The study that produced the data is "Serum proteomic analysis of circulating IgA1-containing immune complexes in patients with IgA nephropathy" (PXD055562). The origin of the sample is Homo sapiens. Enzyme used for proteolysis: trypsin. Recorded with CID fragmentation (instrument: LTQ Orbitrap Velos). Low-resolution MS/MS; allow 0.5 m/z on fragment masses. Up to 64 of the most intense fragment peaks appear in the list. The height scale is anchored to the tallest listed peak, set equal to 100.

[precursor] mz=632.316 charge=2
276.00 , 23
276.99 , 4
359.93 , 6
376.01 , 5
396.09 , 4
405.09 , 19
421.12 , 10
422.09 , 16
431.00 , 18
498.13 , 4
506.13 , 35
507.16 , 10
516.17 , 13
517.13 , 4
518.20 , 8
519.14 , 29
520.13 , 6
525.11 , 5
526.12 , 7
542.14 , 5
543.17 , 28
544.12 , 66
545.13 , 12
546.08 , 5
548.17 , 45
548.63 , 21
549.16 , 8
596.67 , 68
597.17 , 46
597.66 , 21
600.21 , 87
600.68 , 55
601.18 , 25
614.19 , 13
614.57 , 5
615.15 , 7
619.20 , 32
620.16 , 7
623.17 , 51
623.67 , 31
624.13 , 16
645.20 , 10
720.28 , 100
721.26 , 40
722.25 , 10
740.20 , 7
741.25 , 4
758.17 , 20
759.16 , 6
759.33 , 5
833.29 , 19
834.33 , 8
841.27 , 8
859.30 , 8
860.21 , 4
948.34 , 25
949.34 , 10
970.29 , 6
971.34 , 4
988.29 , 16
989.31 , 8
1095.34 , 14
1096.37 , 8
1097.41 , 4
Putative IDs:
1. VSEINPTTQM(ox)K, 0.98
Modified residues: oxidation on M10; Share of listed intensity explained: 20%; Bonds covered: 4 of 10; Protein match: Kininogen-1 (KNG1, P01042); Position in protein: 622-632; Protein's organism: Homo sapiens; Precursor neutral mass: 1262.617 Da; Stretches of unproven order: V1-E3, I4-N5, P6-T8, M10-K11
Annotated peaks: {"623.17": "precursor-H2O²⁺", "721.26": "y6", "543.17": "b5", "948.34": "y8", "276.00": "y2-H2O", "405.09": "y3-NH3", "422.09": "y3", "949.34": "y8 iso1", "722.25": "y6 iso1", "526.12": "b5-NH3", "970.29": "b9", "525.11": "b5-H2O", "971.34": "b9 iso1"}